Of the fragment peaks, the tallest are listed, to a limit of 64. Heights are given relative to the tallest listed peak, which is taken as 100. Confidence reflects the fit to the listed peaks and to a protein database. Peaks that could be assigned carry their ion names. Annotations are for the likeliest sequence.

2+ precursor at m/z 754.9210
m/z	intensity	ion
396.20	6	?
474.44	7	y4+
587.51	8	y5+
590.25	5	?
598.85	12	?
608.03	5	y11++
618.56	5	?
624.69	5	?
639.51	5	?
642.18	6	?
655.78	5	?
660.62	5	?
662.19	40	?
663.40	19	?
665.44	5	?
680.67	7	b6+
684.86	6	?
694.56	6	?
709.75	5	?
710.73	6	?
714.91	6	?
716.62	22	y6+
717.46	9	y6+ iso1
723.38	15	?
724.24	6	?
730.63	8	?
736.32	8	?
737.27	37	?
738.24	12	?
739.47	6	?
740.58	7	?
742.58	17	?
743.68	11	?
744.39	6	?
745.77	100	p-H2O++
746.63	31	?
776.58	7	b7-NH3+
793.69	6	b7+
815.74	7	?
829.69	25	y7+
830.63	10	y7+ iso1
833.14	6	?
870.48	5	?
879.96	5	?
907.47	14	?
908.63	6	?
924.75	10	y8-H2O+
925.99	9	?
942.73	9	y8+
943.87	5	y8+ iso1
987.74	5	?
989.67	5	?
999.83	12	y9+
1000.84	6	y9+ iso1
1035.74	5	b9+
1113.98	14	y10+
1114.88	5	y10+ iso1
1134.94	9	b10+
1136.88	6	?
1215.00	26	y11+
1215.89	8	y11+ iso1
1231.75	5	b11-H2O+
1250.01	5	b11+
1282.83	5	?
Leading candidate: FFTNGLIEIVDLK
Certainty: confident
Alternatives: none
Calculated monoisotopic mass: 1507.8286 Da | Bonds covered: 10 of 12

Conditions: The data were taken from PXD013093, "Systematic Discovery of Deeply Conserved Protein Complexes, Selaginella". Sample species: Selaginella moellendorffii. Sample conditions: run type: fraction series; material: green tissue; extract: native protein extract, size exclusion chromatography; fraction: SEC fraction 05. Proteins were proteolysed with trypsin. The experiment used Orbitrap Fusion Lumos as its mass spectrometer. Fragment m/z values are accurate only to about 0.5.